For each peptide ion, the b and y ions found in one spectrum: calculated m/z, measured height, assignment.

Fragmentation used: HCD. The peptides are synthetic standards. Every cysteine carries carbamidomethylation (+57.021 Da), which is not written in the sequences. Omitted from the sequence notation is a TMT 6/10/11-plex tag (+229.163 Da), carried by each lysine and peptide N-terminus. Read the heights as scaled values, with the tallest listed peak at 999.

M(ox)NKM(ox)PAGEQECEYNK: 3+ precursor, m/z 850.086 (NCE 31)
376.276	545	y1
377.206	91	b1
424.757	182	b3^2
471.731	91	y5^2
490.319	726	y2
498.275	545	b4^2
582.320	545	b6^2
600.282	91	y7^2
610.830	182	b7^2
653.382	908	y3
675.352	636	b8^2
739.381	363	b9^2
777.359	454	y11^2
782.425	454	y4
803.902	545	b10^2
883.917	182	b11^2
942.455	999	y5
948.439	363	b12^2
995.542	182	b4
1029.505	91	y13^2
1029.970	182	b13^2
1071.498	636	y6
1086.527	272	y14^2
1086.992	272	b14^2
1199.556	545	y7
1328.599	91	y8
1385.620	454	y9
1553.710	363	y11

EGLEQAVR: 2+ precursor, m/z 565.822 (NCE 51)
175.119	999	y1
274.187	90	y2
345.224	70	y3
359.213	350	b1
416.234	769	b2
473.283	150	y4
529.318	829	b3
602.326	40	y5
658.361	679	b4
715.410	10	y6
772.431	90	y7
786.419	200	b5
857.457	20	b6

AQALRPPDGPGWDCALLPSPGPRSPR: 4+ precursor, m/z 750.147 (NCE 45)
175.119	321	y1
272.172	195	y2
301.207	321	b1
306.682	34	y5^2
335.193	11	y6^2
359.204	161	y3
383.720	184	y7^2
385.248	195	b5^2
427.236	23	y8^2
429.266	459	b2
433.774	23	b6^2
475.762	253	y9^2
500.303	551	b3
508.265	11	y14^3
532.304	80	y10^2
539.814	907	b8^2
568.325	321	b9^2
588.846	23	y11^2
612.358	126	y5
613.387	299	b4
616.851	34	b10^2
624.365	57	y12^2
645.362	609	b11^2
669.379	34	y6
704.380	207	y13^2
738.401	161	b12^2
761.893	46	y14^2
766.432	138	y7
769.488	138	b5
795.915	999	b13^2
853.464	80	y8
854.933	23	y15^2
875.930	310	b14^2
883.444	34	y16^2
911.449	149	b15^2
950.517	448	y9
960.481	103	y18^2
967.991	34	b16^2
1063.601	80	y10
1078.621	184	b8
1135.642	46	b9
1289.716	23	b11
1750.853	23	b14

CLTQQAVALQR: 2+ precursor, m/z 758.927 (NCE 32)
175.119	999	y1
303.178	140	y2
390.201	929	b1
416.262	130	y3
487.299	280	y4
503.285	460	b2
586.367	160	y5
604.333	400	b3
657.404	240	y6
732.391	370	b4
785.463	350	y7
860.450	440	b5
913.521	370	y8
931.487	679	b6
1014.569	739	y9
1030.555	609	b7
1101.592	549	b8
1127.653	629	y10
1214.677	300	b9
1342.735	280	b10

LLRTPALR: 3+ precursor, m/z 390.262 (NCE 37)
175.119	959	y1
228.650	170	y4^2
288.203	150	y2
306.723	270	b3^2
343.254	999	b1
357.247	80	b4^2
359.240	360	y3
405.774	60	b5^2
413.767	90	y7^2
441.292	230	b6^2
456.293	889	y4
557.341	320	y5

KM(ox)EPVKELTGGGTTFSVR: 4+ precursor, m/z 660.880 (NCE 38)
175.119	999	y1
274.187	70	y2
294.218	280	b1^2
305.171	20	y5^2
361.219	70	y3
367.735	30	b2^2
432.257	160	b3^2
472.967	20	b6^3
480.783	30	b4^2
508.288	100	y4
515.981	140	b7^3
530.317	50	b5^2
553.675	100	b8^3
587.358	70	b9^3
587.428	60	b1
606.365	30	b10^3
609.336	120	y5
625.372	40	b11^3
644.379	160	b12^3
678.062	80	b13^3
710.383	60	y6
711.745	70	b14^3
767.405	70	y7
789.778	40	b16^3
791.444	130	y13^2
824.426	140	y8
840.978	40	y14^2
881.448	380	y9
889.504	430	y15^2
954.025	50	y16^2
982.495	320	y10
1095.579	150	y11
1224.622	100	y12

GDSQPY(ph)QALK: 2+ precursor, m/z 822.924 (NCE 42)
287.192	140	b1
376.276	859	y1
402.219	979	b2
489.251	480	b3
489.360	360	y2
514.773	40	y6^2
560.397	320	y3
617.309	999	b4
688.456	150	y4
714.362	50	b5
957.392	70	b6
1028.538	280	y6
1085.450	90	b7
1156.487	40	b8
1243.629	40	y8
1269.571	30	b9